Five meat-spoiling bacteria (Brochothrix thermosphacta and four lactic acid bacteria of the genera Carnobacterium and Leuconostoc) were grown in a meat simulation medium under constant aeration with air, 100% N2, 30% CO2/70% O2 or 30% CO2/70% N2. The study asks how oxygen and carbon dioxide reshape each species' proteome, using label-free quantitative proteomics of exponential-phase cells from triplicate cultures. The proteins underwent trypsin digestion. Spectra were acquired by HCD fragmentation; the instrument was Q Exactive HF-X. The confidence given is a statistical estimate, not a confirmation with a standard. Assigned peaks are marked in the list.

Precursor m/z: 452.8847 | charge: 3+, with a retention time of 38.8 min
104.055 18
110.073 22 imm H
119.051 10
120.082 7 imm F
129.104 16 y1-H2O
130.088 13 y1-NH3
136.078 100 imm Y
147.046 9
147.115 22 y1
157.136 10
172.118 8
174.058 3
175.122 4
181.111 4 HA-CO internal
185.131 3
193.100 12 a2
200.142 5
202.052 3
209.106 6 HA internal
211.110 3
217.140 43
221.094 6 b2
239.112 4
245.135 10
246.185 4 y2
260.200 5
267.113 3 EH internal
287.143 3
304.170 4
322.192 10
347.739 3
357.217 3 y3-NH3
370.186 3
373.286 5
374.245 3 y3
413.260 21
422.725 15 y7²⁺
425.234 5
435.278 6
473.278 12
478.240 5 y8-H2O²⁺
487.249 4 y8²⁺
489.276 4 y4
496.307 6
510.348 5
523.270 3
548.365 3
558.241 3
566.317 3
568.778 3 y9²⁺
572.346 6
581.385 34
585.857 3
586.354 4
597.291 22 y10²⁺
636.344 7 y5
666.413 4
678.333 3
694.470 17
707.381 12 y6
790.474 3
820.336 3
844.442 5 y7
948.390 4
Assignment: YGYEHAFDQVK (99%)
Modified residues: none
Calculated mass: 1355.6146 Da
Precursor error: +13.0 ppm
Explained intensity: 49%
Protein match: GNAT family N-acetyltransferase (RAK27_01375, A0AAW9JYM9)
Position in protein: 124-134
Organism: Carnobacterium maltaromaticum
Measured neutral mass: 1355.632 Da
Residues the ladder does not order: none